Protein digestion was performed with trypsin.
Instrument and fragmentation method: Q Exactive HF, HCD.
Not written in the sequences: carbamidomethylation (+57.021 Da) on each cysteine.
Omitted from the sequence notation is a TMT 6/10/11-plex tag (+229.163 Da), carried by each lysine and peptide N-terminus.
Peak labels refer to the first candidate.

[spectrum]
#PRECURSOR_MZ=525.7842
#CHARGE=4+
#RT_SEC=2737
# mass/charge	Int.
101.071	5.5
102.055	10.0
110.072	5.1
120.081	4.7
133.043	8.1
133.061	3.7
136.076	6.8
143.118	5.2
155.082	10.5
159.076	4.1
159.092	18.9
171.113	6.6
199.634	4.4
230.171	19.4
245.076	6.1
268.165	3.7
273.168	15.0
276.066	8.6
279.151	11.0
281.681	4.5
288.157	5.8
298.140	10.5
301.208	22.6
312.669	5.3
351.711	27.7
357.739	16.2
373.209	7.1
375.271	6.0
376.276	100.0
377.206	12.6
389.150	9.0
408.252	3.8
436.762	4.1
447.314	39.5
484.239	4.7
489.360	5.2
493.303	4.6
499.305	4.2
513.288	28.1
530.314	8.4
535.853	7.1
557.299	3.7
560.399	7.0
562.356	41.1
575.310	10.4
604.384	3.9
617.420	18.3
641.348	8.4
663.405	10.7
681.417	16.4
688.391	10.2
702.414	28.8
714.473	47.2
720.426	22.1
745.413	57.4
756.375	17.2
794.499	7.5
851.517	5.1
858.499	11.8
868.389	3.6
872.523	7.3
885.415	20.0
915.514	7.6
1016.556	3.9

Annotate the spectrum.
376.276 y1 | 447.314 y2 | 560.399 y3 | 617.420 y4 | 714.473 y5 | 357.739 y5 2+ | 301.208 b1 | 513.288 b3 | 641.348 b4 | 756.375 b5 | 885.415 b6 | 868.389 b6-NH3 | 268.165 int. LPG | 389.150 int. IDC | 101.071 imm Q | 102.055 imm E | 133.043 imm C(cam) | 230.171 cleaved tag

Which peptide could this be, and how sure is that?
APDQDEIDCLPGLAK, 99%